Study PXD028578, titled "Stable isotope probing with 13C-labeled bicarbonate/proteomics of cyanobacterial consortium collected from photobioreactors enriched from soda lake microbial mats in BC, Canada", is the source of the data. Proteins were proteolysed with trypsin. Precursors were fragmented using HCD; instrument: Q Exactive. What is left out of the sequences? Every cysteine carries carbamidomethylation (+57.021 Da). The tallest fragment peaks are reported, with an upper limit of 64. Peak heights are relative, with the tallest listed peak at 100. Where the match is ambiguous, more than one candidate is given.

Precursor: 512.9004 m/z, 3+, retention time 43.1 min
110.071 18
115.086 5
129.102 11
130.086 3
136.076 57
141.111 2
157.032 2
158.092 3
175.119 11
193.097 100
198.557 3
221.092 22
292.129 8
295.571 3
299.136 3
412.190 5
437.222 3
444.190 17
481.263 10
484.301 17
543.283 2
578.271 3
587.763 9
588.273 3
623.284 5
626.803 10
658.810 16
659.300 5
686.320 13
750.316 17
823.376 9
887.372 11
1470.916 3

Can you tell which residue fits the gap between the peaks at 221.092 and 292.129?
A gap of 71.037 fits alanine (A), residue mass 71.037.

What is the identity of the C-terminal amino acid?
R, arginine.

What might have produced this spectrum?
GYAASSLHGDM(+15.99)QQR
Certainty: high

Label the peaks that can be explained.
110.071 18 imm. H
115.086 5 unassigned
129.102 11 unassigned
130.086 3 unassigned
136.076 57 imm. Y
141.111 2 unassigned
157.032 2 unassigned
158.092 3 y1-NH3
175.119 11 y1
193.097 100 a2
198.557 3 unassigned
221.092 22 b2
292.129 8 b3
295.571 3 unassigned
299.136 3 unassigned
412.190 5 y7-CH4SO 2+
437.222 3 unassigned
444.190 17 y7 2+
481.263 10 unassigned
484.301 17 unassigned
543.283 2 unassigned
578.271 3 y4
587.763 9 y10 2+
588.273 3 unassigned
623.284 5 y11 2+
626.803 10 y12-CH4SO 2+
658.810 16 y12 2+
659.300 5 unassigned
686.320 13 y6-CH4SO
750.316 17 y6
823.376 9 y7-CH4SO
887.372 11 y7
1470.916 3 unassigned